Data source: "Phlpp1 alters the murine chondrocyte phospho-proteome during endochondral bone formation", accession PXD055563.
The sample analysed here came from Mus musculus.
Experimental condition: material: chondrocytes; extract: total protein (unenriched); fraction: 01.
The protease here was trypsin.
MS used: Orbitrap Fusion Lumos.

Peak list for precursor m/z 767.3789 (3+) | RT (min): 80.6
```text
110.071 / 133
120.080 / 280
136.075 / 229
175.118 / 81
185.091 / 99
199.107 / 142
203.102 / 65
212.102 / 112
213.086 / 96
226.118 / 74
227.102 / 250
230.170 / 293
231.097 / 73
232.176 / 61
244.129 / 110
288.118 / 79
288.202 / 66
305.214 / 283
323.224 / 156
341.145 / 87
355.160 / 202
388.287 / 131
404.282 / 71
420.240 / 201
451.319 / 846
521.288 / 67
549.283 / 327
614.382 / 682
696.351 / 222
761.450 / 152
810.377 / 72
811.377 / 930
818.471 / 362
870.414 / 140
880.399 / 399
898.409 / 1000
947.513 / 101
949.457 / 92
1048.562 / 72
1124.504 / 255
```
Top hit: (tmtpro)-DEFDSPEQTEGFYK(tmtpro)
Confidence: 99%
Modifications: a TMTpro tag on the N-terminus and a TMTpro tag on K14 | Molecular formula: C91[13C]14H152N18[15N]4O35 | Precursor error: +0.3 ppm | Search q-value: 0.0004 | Protein match: Ribosomal L1 domain-containing protein 1 (Rsl1d1, Q8BVY0) | Location: 101-114 | Taxon: Mus musculus
Fragment matches:
* 451.319 = y1
* 614.382 = y2
* 761.450 = y3
* 818.471 = y4
* 947.513 = y5
* 1048.562 = y6
* 420.240 = b1
* 549.283 = b2
* 696.351 = b3
* 811.377 = b4
* 898.409 = b5
* 1124.504 = b7
* 880.399 = b5-H2O
* 521.288 = a2
* 870.414 = a5
* 185.091 = SP internal
* 199.107 = PE-CO internal
* 203.102 = TE-CO internal
* 213.086 = TE-H2O internal
* 227.102 = PE internal
* 231.097 = TE internal
* 288.118 = TEG internal
* 355.160 = PEQ internal
* 120.080 = immonium F
* 136.075 = immonium Y
* 305.214 = cleaved tag